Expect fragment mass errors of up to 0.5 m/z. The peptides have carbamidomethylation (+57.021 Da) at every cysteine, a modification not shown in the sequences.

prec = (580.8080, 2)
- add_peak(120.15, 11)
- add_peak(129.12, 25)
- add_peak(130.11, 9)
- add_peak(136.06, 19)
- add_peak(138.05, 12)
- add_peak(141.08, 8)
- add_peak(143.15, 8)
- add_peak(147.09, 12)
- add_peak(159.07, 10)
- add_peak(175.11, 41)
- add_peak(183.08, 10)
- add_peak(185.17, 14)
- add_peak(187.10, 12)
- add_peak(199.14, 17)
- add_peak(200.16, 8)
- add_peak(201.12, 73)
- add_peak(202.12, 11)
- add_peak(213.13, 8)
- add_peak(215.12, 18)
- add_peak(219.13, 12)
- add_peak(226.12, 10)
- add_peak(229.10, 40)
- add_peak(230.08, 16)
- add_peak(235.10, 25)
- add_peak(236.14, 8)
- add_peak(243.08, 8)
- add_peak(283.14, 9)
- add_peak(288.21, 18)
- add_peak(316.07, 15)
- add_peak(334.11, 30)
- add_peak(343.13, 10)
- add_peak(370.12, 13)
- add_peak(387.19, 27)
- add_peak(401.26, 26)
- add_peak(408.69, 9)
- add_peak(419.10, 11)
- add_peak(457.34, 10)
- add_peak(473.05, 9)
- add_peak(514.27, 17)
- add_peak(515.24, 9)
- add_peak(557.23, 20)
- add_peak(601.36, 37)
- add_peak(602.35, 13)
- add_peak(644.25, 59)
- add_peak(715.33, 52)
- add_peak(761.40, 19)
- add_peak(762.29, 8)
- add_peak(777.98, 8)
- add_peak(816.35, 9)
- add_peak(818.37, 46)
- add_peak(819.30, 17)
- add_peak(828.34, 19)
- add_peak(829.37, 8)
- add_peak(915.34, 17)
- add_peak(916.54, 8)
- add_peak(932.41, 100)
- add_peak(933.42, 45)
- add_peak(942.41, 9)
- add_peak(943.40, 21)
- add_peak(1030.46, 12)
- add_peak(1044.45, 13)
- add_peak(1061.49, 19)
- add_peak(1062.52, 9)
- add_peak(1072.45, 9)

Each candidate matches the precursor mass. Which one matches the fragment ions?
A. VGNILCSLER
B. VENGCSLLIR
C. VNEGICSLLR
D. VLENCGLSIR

Candidate B.

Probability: 0.99
Peak identities: {"y1": 175.11, "a2": 201.12, "b2": 229.10, "y2": 288.21, "b3": 343.13, "y3": 401.26, "y4": 514.27, "y5": 601.36, "y5 13C": 602.35, "y6": 761.40, "y6 13C": 762.29, "y7": 818.37, "y7 13C": 819.30, "y8": 932.41, "y8 13C": 933.42, "y9-NH3": 1044.45, "y9": 1061.49, "y9 13C": 1062.52}